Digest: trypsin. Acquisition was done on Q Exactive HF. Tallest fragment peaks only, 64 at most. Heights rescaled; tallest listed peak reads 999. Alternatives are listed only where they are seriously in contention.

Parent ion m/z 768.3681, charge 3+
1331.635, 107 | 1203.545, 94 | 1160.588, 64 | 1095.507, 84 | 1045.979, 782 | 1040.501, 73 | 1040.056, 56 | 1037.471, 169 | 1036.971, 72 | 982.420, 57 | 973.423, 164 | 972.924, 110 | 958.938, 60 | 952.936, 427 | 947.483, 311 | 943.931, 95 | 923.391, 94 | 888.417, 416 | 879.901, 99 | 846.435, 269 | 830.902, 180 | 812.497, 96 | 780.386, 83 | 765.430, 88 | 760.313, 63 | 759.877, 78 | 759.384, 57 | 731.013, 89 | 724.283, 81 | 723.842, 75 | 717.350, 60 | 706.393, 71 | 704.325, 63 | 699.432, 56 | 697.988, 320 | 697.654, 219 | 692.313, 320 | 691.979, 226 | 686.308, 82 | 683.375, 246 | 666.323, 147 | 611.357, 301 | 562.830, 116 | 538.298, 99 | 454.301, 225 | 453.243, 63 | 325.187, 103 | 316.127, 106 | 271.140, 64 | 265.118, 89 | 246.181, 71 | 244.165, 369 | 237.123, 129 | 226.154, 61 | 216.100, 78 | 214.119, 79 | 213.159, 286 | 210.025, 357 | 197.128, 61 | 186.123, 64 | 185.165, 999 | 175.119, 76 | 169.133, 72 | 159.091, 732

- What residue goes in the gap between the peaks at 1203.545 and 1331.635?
  Gap 128.090: lysine (K), residue mass 128.095.

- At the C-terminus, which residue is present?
  Lysine, symbol K.

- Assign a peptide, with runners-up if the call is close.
  * LVWEDTLDKYC[+57.0215]DREYAVK [fairly high, 90%]

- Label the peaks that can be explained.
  {"imm W": 159.091, "a2": 185.165, "b2": 213.159, "y2": 246.181, "int(WE)": 316.127, "y10++": 666.323, "y16+++": 697.654, "y16+++ iso1": 697.988, "y11++": 723.842, "y6": 765.430, "y12++": 780.386, "y13++": 830.902, "y14-NH3++": 879.901, "y14++": 888.417, "y15-H2O++": 943.931, "y15++": 952.936, "y16-H2O++": 1036.971, "y16-NH3++": 1037.471, "y16++": 1045.979, "y17++": 1095.507, "y9": 1203.545, "y10": 1331.635}